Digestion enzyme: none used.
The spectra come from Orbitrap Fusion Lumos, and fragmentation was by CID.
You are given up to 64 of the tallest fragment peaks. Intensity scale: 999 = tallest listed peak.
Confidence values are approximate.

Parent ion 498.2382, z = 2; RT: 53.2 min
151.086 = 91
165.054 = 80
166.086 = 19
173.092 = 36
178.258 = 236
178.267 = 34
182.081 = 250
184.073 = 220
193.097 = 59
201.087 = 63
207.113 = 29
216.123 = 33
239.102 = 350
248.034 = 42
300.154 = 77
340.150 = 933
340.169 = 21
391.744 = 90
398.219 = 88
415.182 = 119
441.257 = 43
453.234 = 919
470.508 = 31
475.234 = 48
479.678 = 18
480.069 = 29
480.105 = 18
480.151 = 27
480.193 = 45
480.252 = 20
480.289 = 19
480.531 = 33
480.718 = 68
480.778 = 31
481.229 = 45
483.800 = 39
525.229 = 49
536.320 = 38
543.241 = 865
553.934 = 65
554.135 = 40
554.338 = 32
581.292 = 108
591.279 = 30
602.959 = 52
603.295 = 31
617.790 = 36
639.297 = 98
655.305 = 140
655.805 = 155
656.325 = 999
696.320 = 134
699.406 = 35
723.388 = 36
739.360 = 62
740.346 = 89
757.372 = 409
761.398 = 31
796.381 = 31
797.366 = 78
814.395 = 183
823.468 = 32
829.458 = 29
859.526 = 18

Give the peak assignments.
182.081 -> y1 +Y; 239.102 -> y2 +G; 340.150 -> y3 +T; 453.234 -> y4 +I; 581.292 -> y5 +Q; 696.320 -> y6 +D; 201.087 -> b2 +AE; 300.154 -> b3 +V; 415.182 -> b4 +D; 543.241 -> b5 +Q; 656.325 -> b6 +I; 757.372 -> b7 +T; 814.395 -> b8 +G; 525.229 -> b5-H2O; 639.297 -> b6-NH3; 739.360 -> b7-H2O; 740.346 -> b7-NH3; 796.381 -> b8-H2O; 797.366 -> b8-NH3; 173.092 -> a2

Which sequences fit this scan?
AEVDQITGY
Match confidence: confident

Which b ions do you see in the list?
b2, b3, b4, b5, b6, b7 and b8.

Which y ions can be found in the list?
y1, y2, y3, y4, y5 and y6.

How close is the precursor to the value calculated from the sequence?
Calc. m/z 498.2376, error +1.1 ppm.